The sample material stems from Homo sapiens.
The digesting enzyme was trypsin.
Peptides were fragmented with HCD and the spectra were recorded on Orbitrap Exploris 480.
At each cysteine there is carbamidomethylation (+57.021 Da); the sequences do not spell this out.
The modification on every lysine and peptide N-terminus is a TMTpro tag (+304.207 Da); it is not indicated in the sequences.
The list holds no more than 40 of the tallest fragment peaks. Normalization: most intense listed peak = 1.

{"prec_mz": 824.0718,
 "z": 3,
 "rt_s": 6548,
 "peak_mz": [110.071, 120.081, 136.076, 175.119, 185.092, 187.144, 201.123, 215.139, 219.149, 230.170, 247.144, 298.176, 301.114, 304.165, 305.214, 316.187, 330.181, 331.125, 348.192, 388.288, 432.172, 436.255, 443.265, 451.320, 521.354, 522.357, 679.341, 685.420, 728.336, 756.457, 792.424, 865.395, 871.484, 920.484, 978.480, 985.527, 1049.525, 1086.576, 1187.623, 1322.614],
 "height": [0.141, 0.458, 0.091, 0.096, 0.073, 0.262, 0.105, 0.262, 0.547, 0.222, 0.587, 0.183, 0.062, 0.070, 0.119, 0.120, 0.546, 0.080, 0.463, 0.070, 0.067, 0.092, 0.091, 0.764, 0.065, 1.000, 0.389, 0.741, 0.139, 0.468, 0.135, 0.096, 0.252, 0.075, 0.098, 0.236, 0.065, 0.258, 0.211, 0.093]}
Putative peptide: MQDLQEVTQDLHYENFR
Confidence in the match: 99%
Mods: only the fixed ones; Elemental formula: C101[13C]7H165N27[15N]2O35S; Monoisotopic mass: 2469.1919 Da; Error: +0.7 ppm; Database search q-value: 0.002; Measured neutral mass: 2469.194 Da; Specificity: one end was not made by the enzyme
Labelled peaks:
120.081 immonium F
679.341 b3
110.071 immonium H
728.336 y5
792.424 b4
305.214 whole tag
978.480 y7
865.395 y6
175.119 y1
1322.614 y10
436.255 b1
136.076 immonium Y
920.484 b5
1049.525 b6